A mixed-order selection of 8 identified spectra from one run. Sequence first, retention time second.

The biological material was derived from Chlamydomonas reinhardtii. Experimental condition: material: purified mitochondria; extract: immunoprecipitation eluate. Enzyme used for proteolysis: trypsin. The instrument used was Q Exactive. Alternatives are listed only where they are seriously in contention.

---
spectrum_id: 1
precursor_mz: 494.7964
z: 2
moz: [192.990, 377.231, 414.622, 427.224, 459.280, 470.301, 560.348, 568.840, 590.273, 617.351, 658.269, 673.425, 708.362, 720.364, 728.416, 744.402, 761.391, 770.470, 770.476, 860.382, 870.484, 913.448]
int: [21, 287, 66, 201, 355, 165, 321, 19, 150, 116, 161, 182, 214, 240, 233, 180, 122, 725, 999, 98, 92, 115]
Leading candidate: AFPIVDAKK
Posterior probability: 0.99
Marked peaks: 377.231 y7-NH3(2+) | 459.280 y8(2+) | 560.348 y5 | 673.425 y6 | 770.476 y7
tR = 24.1 min

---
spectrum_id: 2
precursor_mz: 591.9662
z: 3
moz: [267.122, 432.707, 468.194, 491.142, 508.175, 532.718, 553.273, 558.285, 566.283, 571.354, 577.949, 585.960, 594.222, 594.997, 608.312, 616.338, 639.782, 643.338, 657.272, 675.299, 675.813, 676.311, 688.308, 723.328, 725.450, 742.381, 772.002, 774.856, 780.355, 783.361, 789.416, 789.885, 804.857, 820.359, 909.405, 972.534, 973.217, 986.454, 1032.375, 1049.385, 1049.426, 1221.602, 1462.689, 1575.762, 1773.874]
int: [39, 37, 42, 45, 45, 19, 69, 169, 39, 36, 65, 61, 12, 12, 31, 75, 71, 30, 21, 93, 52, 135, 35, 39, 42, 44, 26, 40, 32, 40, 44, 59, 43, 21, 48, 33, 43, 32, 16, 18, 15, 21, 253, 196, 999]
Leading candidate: TPLLATKNDYDTMYK
Posterior probability: 0.99
Marked peaks: 468.194 y7(2+) | 585.960 precursor-H2O(3+) | 639.782 y10(2+) | 675.299 y11(2+) | 723.328 y12-NH3(2+) | 725.450 b7 | 820.359 y6 | 1049.426 y8 | 1462.689 y12 | 1575.762 y13 | 1773.874 precursor
tR = 35.4 min

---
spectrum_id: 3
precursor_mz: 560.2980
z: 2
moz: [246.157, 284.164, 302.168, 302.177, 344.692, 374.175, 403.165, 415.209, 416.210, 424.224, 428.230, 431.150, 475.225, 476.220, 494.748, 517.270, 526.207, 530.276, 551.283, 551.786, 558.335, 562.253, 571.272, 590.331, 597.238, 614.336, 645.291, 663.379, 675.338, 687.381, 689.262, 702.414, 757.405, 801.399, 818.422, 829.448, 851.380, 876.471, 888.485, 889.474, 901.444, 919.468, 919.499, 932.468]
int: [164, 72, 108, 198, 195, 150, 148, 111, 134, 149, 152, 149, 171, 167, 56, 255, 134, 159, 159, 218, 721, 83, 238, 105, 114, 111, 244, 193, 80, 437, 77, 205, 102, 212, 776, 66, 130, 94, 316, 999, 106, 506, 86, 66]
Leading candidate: SLTMELQAAR
Posterior probability: 0.99
Marked peaks: 246.157 y2 | 284.164 b3-H2O | 302.168 b3 | 374.175 internal MEL | 415.209 b4-H2O | 428.230 y4-NH3 | 475.225 internal LTME | 551.283 precursor-H2O(2+) | 551.786 precursor-NH3(2+) | 558.335 y5 | 562.253 b5 | 675.338 b6 | 687.381 y6 | 801.399 y7-NH3 | 818.422 y7 | 901.444 y8-H2O | 919.468 y8
tR = 34.0 min

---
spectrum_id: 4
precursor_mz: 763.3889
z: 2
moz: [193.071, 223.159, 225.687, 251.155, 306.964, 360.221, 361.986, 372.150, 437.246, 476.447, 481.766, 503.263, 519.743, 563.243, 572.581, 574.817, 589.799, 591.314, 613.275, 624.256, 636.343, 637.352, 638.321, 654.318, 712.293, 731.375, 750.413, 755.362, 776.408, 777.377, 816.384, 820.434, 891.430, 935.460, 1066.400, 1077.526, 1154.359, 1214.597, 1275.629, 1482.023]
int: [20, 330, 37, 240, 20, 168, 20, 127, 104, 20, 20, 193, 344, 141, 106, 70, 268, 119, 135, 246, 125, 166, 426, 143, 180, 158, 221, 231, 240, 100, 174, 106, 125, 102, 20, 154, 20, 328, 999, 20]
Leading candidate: HLPTAADANPTVYR
Posterior probability: 0.99
Marked peaks: 223.159 a2 | 251.155 b2 | 372.150 internal ADAN | 437.246 y3 | 589.799 y11(2+) | 591.314 b6 | 638.321 y12(2+) | 731.375 y6-H2O | 777.377 b8 | 820.434 y7 | 891.430 b9 | 935.460 y8 | 1077.526 y10 | 1275.629 y12
tR = 23.9 min

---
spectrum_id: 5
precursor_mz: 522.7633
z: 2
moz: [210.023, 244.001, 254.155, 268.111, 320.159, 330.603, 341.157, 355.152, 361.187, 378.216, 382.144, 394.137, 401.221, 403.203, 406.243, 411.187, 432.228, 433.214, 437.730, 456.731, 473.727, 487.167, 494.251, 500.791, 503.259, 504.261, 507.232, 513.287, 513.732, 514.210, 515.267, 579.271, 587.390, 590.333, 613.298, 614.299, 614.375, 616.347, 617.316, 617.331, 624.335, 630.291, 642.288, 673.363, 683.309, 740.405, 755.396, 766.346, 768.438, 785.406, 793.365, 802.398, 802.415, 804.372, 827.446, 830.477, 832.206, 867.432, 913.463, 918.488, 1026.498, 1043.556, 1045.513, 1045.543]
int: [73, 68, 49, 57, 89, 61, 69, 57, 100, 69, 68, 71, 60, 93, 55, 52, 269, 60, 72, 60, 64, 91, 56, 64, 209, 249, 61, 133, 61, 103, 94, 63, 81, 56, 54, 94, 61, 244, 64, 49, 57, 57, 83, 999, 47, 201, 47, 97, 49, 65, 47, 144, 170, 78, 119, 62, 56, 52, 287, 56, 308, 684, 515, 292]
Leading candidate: GGQEGLAAEGR
Posterior probability: 0.90
Marked peaks: 361.187 y3 | 432.228 y4 | 456.731 y9-H2O(2+) | 494.251 y10(2+) | 503.259 y5 | 613.298 b7 | 616.347 y6 | 673.363 y7 | 802.398 y8
tR = 10.9 min

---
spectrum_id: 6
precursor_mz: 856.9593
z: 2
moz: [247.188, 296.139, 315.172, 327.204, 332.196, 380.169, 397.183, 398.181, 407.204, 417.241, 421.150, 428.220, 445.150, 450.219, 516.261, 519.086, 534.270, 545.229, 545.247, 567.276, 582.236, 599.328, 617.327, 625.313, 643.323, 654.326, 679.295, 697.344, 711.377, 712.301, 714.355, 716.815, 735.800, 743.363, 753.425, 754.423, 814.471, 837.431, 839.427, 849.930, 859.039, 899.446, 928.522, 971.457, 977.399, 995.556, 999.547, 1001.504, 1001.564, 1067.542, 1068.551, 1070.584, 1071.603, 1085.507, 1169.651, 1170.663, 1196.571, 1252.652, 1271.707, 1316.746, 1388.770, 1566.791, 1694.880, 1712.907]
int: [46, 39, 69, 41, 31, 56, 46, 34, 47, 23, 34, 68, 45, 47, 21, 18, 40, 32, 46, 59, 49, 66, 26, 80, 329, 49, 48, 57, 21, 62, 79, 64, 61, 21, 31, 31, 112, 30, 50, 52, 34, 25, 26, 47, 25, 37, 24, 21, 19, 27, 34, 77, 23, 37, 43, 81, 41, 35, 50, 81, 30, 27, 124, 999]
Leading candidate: HSTAFVAANANVLGNVK
Posterior probability: 0.99
Marked peaks: 397.183 b4 | 417.241 y4 | 450.219 b9(2+) | 625.313 b6-H2O | 643.323 b6 | 714.355 b7 | 814.471 y8 | 899.446 b9 | 928.522 y9 | 999.547 y10 | 1070.584 y11 | 1169.651 y12 | 1316.746 y13 | 1566.791 b16 | 1712.907 precursor
tR = 41.6 min

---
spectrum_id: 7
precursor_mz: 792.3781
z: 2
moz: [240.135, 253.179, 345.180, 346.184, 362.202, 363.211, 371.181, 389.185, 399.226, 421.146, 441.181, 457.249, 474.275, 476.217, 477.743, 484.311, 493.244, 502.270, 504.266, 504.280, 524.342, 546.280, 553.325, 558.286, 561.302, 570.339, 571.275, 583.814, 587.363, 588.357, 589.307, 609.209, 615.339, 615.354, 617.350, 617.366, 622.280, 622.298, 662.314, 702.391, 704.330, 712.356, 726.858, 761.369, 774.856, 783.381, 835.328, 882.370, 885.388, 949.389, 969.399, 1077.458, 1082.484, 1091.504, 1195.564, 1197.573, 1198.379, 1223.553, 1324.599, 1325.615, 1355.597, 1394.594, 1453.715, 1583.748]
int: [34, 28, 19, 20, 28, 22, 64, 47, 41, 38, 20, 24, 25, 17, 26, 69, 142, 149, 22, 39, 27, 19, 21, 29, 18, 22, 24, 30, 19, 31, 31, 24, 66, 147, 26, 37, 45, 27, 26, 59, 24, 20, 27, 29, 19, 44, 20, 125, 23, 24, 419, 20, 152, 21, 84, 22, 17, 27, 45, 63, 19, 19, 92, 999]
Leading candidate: MKELLSMEEMNTK
Posterior probability: 0.99
Marked peaks: 345.180 y3-NH3 | 362.202 y3 | 389.185 b3 | 474.275 a4 | 476.217 y4-NH3 | 484.311 internal KELL | 493.244 y4 | 502.270 b4 | 615.354 b5 | 622.280 y5 | 702.391 b6 | 726.858 y12(2+) | 783.381 precursor-H2O(2+) | 882.370 y7 | 969.399 y8 | 1082.484 y9 | 1091.504 b9 | 1195.564 y10 | 1324.599 y11 | 1583.748 precursor
tR = 39.3 min

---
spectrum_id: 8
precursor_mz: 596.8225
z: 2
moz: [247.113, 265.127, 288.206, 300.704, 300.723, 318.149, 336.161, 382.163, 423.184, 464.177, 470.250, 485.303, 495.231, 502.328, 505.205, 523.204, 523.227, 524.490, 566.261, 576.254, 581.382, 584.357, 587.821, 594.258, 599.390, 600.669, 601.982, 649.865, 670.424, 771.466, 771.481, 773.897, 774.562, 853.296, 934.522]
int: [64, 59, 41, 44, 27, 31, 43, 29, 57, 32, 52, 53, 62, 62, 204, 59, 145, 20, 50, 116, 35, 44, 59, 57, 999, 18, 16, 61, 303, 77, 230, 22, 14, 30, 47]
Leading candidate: [Gln->pyro-Glu]-QFYTAPTLLR
Posterior probability: 0.99
Marked peaks: 288.206 y2 | 485.303 y4-NH3 | 502.328 y4 | 505.205 b4-H2O | 523.227 b4 | 566.261 a5 | 576.254 b5-H2O | 581.382 y5-H2O | 587.821 precursor-H2O(2+) | 594.258 b5 | 599.390 y5 | 670.424 y6 | 771.466 y7 | 934.522 y8
tR = 67.0 min